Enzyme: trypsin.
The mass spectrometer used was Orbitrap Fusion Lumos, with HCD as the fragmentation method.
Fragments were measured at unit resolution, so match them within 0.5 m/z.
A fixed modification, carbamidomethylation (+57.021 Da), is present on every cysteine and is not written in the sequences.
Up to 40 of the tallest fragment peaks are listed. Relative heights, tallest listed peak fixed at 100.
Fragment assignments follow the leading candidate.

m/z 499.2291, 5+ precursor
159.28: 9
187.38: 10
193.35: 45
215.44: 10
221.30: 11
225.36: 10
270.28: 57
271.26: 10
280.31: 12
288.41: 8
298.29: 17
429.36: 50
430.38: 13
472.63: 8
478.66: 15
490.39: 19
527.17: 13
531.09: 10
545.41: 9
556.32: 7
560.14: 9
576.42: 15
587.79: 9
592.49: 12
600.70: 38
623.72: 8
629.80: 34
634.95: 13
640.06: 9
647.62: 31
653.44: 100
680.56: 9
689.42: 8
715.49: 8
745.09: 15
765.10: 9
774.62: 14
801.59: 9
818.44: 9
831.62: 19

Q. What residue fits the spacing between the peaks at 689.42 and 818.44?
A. The spacing of 129.02 matches glutamate (E), whose residue mass is 129.04.

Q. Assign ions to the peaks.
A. {"y(4)": 429.36, "y(4)++": 215.44, "y(5) +F": 576.42, "y(6) +L": 689.42, "y(7) +E": 818.44, "y(13)++": 774.62, "y(15)+++ +HN": 600.70, "y(17)+++ +AS": 653.44, "y(7)-NH3": 801.59, "b(2)-H2O": 298.29, "y(10)++ or b(16)+++": 640.06, "y(14)++ or b(7)": 831.62, "immonium W": 159.28, "y(4) M+1": 430.38}

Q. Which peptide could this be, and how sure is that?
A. EWGYASHNGPDHWHELFPNAK (confidence 0.99)

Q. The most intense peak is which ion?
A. Peak at m/z 653.44, assigned y(17)+++: the last 17 residues (ASHNGPDHWHELFPNAK), charge 3+.

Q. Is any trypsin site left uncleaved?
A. Missed sites: 0.

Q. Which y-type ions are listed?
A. y4, y5, y6, y7, y13, y15 and y17.